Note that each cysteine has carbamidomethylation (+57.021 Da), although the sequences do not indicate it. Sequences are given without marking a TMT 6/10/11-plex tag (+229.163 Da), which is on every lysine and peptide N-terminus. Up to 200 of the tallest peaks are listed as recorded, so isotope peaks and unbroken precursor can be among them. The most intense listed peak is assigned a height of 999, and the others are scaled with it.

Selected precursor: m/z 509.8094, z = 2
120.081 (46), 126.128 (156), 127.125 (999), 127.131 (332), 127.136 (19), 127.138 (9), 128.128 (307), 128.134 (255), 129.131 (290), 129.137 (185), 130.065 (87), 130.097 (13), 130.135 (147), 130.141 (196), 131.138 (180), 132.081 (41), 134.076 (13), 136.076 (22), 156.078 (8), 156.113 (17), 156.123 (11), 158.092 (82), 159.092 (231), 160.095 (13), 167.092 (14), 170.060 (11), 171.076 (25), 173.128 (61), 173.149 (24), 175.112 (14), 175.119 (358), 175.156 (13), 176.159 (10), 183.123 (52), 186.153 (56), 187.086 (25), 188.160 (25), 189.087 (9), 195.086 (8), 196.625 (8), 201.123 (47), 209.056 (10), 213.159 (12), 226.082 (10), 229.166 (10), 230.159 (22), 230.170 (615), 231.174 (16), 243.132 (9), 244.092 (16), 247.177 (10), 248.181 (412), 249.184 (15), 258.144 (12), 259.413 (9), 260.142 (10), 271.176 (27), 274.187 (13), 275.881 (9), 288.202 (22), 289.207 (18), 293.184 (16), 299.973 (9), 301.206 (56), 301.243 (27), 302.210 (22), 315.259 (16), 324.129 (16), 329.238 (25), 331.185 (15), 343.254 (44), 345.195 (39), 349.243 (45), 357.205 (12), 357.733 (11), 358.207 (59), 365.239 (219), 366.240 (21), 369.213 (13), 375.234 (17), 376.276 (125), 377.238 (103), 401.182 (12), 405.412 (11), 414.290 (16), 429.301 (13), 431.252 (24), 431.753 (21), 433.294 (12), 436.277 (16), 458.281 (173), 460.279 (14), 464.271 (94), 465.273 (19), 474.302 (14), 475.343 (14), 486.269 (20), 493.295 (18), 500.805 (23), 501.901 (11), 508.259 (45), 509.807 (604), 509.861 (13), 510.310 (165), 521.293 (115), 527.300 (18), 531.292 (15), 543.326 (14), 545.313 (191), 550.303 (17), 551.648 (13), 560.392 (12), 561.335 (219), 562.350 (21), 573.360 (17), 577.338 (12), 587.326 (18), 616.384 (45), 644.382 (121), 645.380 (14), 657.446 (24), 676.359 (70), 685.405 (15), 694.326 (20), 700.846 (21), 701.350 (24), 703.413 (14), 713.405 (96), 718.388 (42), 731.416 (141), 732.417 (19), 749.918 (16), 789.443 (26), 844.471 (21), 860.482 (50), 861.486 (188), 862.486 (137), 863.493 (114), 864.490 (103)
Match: LDSVSLR (99%)
Modifications: only the fixed ones
Mass error: +2.1 ppm
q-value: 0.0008
Species: Homo sapiens
Residues the ladder does not order: none
What each peak is: 126.128 -> tag reporter, 127.125 -> tag reporter, 127.131 -> tag reporter, 127.136 -> tag reporter, 127.138 -> tag reporter, 128.128 -> tag reporter, 128.134 -> tag reporter, 129.131 -> tag reporter, 129.137 -> tag reporter, 130.135 -> tag reporter, 130.141 -> tag reporter, 131.138 -> tag reporter, 158.092 -> y1-NH3, 175.119 -> y1, 230.170 -> whole tag, 231.174 -> whole tag iso1, 271.176 -> y2-NH3, 288.202 -> y2, 315.259 -> a1, 343.254 -> b1, 358.207 -> y3-NH3, 375.234 -> y3, 458.281 -> b2, 474.302 -> y4, 500.805 -> parent-H2O^2+, 509.807 -> parent^2+, 510.310 -> parent^2+ iso1, 527.300 -> b3-H2O, 543.326 -> y5-H2O, 545.313 -> b3, 561.335 -> y5, 616.384 -> a4, 644.382 -> b4, 645.380 -> b4 iso1, 676.359 -> y6, 713.405 -> b5-H2O, 731.416 -> b5, 732.417 -> b5 iso1

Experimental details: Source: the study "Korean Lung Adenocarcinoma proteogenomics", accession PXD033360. Sample species: Homo sapiens. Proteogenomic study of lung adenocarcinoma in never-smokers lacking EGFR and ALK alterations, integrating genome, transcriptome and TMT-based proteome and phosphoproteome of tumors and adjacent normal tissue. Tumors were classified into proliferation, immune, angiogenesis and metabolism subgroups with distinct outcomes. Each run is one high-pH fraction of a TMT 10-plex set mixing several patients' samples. Conditions of this sample: material: lung tissue; clinical group: never-smoker lung adenocarcinoma without EGFR or ALK alteration; extract: tryptic peptides, high-pH reversed-phase fraction, global proteome; fraction: 23. The enzyme used for digestion was trypsin. For these measurements the instrument was Q Exactive and fragmentation was done by HCD.